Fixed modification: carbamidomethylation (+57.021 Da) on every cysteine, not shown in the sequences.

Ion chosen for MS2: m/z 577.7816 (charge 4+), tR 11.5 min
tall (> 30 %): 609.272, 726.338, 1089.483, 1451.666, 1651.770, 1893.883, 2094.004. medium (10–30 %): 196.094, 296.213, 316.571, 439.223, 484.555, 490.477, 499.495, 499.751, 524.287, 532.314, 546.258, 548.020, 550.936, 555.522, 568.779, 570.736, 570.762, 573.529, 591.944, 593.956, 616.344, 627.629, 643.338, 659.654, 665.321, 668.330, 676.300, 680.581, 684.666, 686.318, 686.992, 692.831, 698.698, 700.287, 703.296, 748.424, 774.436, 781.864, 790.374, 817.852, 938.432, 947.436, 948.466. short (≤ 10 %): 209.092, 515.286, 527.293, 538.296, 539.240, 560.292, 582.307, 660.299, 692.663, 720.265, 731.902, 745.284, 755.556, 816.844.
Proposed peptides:
  TITVDKAQPHQGGAGRDNDGDR, probability 0.60
Precursor neutral mass: 2307.097 Da
Peak labels:
  484.555 y14+++
  573.529 p-NH3++++
  609.272 y12++
  726.338 y14++
  781.864 y15-NH3++
  790.374 y15++
  938.432 y18-H2O++
  947.436 y18++
  1089.483 y11+
  1451.666 y14+
  1893.883 y18+
  2094.004 y20+

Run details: Sample: Arabidopsis thaliana. Experimental condition: material: seedlings; time: 10 days; extract: anti-GFP immunoprecipitation. Enzyme: trypsin. The measurements used timsTOF Pro as the mass spectrometer and CID for fragmentation.